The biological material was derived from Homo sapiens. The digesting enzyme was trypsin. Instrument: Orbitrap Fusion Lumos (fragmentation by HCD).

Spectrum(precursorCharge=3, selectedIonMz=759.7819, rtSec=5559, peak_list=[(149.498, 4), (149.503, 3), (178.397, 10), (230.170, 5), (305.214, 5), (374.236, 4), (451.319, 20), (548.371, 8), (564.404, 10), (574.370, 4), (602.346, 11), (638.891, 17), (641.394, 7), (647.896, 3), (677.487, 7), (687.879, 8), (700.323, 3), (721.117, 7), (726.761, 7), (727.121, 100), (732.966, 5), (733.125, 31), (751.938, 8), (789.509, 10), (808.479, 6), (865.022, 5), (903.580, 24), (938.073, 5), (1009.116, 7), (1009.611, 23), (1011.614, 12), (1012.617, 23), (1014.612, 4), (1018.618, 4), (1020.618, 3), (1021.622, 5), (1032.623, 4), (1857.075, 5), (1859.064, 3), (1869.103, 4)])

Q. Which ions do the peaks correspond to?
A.
  451.319 y1
  564.404 y2
  677.487 y3
  903.580 y5
  1032.623 y6
  732.966 y7^2+
  789.509 y8^2+
  700.323 b3
  687.879 b6^2+
  1014.612 y6-18
  602.346 b3-98
  574.370 b5-98^2+
  638.891 b6-98^2+
  751.938 b8-98^2+
  808.479 b9-98^2+
  865.022 b10-98^2+
  727.121 p-98^3+
  305.214 cleaved tag

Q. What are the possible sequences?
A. [TMTpro]-S[Phospho]LDIK[TMTpro]EPEILK[TMTpro] [firm, 99%]

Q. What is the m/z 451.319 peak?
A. Peak at m/z 451.319, assigned y1: the last residue (K), charge 1+.

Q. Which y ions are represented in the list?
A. y1, y2, y3, y5, y6, y7 and y8.

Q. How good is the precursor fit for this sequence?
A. Against the calculated m/z of 759.7811, the error is +1.1 ppm.

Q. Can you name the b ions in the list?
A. b3 and b6.